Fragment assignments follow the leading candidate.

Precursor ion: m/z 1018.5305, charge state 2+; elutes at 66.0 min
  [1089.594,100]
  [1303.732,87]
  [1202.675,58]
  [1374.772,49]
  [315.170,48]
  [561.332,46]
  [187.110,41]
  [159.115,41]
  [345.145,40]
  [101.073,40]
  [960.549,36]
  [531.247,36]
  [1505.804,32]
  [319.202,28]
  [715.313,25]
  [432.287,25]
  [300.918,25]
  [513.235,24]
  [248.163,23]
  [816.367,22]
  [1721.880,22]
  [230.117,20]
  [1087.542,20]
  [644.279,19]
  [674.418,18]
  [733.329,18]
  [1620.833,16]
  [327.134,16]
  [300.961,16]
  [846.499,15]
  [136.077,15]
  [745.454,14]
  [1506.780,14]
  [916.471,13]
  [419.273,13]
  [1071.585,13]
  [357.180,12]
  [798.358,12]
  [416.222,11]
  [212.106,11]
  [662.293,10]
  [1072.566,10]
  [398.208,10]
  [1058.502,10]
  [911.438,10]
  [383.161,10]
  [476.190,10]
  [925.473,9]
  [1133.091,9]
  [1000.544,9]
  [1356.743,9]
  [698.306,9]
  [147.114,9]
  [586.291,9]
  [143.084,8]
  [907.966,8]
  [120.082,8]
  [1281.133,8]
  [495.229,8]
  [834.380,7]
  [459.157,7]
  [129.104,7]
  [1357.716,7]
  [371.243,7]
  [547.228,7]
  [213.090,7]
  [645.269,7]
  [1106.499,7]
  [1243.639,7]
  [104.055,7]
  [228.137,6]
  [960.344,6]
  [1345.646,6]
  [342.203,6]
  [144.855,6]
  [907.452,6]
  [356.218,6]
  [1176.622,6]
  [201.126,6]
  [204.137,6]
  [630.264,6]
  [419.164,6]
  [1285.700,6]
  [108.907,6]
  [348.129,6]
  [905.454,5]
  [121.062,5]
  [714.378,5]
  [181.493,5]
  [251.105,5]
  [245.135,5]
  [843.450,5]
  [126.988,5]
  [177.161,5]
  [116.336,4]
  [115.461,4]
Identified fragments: 1089.594 (y10), 1303.732 (y12), 1202.675 (y11), 1374.772 (y13), 315.170 (b3), 561.332 (y5), 187.110 (b2), 159.115 (a2), 345.145 (QTD internal), 101.073 (immonium Q), 960.549 (y9), 531.247 (b5), 1505.804 (y14), 319.202 (y3), 715.313 (b7-H2O), 432.287 (y4), 513.235 (b5-H2O), 248.163 (y2), 816.367 (b8-H2O), 1721.880 (y16), 230.117 (QT internal), 644.279 (b6-H2O), 674.418 (y6), 733.329 (b7), 1620.833 (y15), 327.134 (QTD-H2O internal), 846.499 (y8), 745.454 (y7), 916.471 (y17-H2O²⁺), 1071.585 (y10-H2O), 357.180 (IEN internal), 416.222 (b4), 212.106 (QT-H2O internal), 662.293 (b6), 1072.566 (y10-NH3), 398.208 (b4-H2O), 1058.502 (b10-H2O), 476.190 (QTDM internal), 925.473 (y17²⁺), 1356.743 (y13-H2O), 147.114 (y1), 834.380 (b8), 129.104 (y1-H2O), 645.269 (b6-NH3), 104.055 (immonium M), 228.137 (VQ internal), 419.164 (TDMA internal), 1285.700 (y12-H2O), 348.129 (TDM internal)
Top candidate: SVQTDMATIENTAIELATK [high]
Mods: none; Elemental formula: C85H146N22O33S; Monoisotopic mass: 2035.0143 Da; Precursor error: +15.8 ppm; Share of listed intensity explained: 75%; Backbone bonds with an ion: 17 of 18; Species: Carnobacterium maltaromaticum; Residues whose order the peaks leave open: S1-V2

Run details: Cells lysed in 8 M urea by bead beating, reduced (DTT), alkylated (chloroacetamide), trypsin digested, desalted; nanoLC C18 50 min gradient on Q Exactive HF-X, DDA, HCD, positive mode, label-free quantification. Experimental condition: material: bacterial cells; medium: meat simulation medium; time: exponential growth phase. The protease here was trypsin. The instrument in this experiment was Q Exactive HF-X; ions were fragmented by HCD.